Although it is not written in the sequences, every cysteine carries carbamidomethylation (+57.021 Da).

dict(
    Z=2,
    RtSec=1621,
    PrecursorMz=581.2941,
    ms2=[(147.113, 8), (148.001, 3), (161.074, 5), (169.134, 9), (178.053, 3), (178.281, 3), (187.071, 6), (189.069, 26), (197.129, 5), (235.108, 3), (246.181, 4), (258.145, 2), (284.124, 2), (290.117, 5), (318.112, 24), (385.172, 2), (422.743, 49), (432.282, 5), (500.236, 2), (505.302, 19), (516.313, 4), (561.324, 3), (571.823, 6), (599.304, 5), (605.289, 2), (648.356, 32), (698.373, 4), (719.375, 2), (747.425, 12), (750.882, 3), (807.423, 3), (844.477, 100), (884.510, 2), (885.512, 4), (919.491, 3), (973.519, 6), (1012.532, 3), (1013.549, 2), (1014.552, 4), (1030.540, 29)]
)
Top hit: MGEPVSESVVK (prob. 99%)
Monoisotopic mass: 1160.5747 Da; Backbone bonds with an ion: 9 of 10; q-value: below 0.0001; Source protein: Zinc finger transcription factor Trps1 (TRPS1, Q9UHF7); Position in protein: 756-766; Species: Homo sapiens; Measured neutral mass: 1160.574 Da
Matched peaks: 147.113 is y1 | 161.074 is a2 | 169.134 is int(PV-CO) | 187.071 is int(GE) | 189.069 is b2 | 197.129 is int(PV) | 246.181 is y2 | 284.124 is int(GEP) | 290.117 is a3 | 318.112 is b3 | 422.743 is y8++ | 432.282 is y4 | 500.236 is int(PVSES) | 561.324 is y5 | 599.304 is int(PVSESV) | 648.356 is y6 | 747.425 is y7 | 844.477 is y8 | 973.519 is y9 | 1012.532 is y10-H2O | 1030.540 is y10

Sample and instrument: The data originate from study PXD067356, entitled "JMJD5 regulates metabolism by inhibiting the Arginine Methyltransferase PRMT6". The study's record names Homo sapiens and Mus musculus. The sample: genotype: JMJD5 wild type. Protease for the digest: trypsin. The spectra come from Orbitrap Fusion Lumos, and fragmentation was by HCD.